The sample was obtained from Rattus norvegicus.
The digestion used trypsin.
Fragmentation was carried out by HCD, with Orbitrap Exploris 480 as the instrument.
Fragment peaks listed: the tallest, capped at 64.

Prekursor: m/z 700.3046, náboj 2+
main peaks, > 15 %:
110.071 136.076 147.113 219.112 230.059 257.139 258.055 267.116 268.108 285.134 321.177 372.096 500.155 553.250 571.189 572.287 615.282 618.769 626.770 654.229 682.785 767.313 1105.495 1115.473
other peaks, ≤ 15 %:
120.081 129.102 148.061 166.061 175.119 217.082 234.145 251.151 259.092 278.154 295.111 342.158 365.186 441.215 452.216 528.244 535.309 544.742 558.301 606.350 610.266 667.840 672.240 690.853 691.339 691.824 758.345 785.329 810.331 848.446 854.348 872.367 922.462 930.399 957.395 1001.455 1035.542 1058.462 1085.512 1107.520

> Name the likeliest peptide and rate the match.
{"FHGGAGDADFSYR": 0.99}

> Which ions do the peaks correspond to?
110.07 imm. H
120.08 imm. F
136.08 imm. Y
175.12 y1+
257.14 a2+
285.13 b2+
342.16 b3+
572.29 y4+
626.77 y12++
758.35 y6+
930.40 y8+
957.40 b10-H2O+
1058.46 y10+
1115.47 y11+

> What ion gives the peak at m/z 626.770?
m/z 626.770 is labelled y12++, which refers to the last 12 residues (HGGAGDADFSYR), charge 2+.

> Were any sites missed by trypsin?
Count: 0.

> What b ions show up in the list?
b2 and b3.

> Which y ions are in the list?
y1, y4, y6, y8, y10, y11 and y12.